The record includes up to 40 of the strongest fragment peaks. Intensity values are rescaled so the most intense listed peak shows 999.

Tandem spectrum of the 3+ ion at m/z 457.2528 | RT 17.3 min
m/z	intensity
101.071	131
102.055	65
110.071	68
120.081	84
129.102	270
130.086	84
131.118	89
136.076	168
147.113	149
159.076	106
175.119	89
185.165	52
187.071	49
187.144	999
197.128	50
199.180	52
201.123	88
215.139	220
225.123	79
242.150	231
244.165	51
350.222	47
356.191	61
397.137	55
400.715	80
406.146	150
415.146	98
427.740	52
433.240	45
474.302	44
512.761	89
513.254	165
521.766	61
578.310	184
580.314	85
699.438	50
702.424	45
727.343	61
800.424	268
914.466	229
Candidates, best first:
#1 TIIQNPNDAQKK | high, 99%
Molecular formula: C58H100N18O20 | Monoisotopic mass: 1368.7361 Da | Mass error: +0.3 ppm | Intensity explained: 69% | Cleavages seen: 6 of 11 | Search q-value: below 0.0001 | Residues whose order the peaks leave open: T1-I2, P6-D8, A9-K11
Assigned peaks:
| m/z | ion |
|---|---|
| 101.071 | Imm-Q |
| 129.102 | y1-H2O |
| 130.086 | y1-NH3 |
| 147.113 | y1 |
| 159.076 | int DA-CO |
| 187.071 | int DA |
| 187.144 | a2 |
| 197.128 | b2-H2O |
| 215.139 | b2 |
| 242.150 | int IQ |
| 356.191 | int IQN |
| 400.715 | y7++ |
| 474.302 | y4 |
| 512.761 | y9-H2O++ |
| 513.254 | y9-NH3++ |
| 521.766 | y9++ |
| 578.310 | y10++ |
| 800.424 | y7 |
| 914.466 | y8 |

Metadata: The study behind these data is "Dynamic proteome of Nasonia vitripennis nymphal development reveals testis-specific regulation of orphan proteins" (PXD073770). Sample from Nasonia vitripennis. Peptides were generated by digestion with trypsin. The instrument in this experiment was Q Exactive HF.